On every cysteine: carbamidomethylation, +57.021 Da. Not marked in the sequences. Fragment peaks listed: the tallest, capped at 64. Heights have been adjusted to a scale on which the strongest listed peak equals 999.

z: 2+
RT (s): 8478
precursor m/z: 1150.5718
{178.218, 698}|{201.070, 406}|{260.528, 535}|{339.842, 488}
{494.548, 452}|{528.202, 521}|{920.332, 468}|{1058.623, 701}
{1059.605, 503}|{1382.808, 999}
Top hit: [-17.0265]-QTWEESSSPLNPTTSLSAIIR
Est. probability: 60%
Runners-up: something else (confidence 40%)
Precursor neutral mass: 2299.129 Da
Fragment matches: [(528.202, "b4+"), (1058.623, "y10+"), (1382.808, "y13+")]

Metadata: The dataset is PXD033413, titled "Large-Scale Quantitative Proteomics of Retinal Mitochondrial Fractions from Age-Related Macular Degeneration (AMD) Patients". Sample from Homo sapiens. Label-free quantitative proteomics of organelle (mitochondria)-enriched fractions of retinal pigment epithelium from human donor eyes, comparing donors without AMD (Minnesota Grading System stage 1) with donors with early AMD (stage 2). The aim is to find dysregulation of the RPE mitochondrial proteome during the transition from healthy aging to early AMD. Experimental condition: material: retinal pigment epithelium, organelle-enriched fraction; clinical group: no AMD (Minnesota Grading System stage 1). The enzyme used for digestion was trypsin. Instrument of acquisition: Orbitrap Fusion Lumos.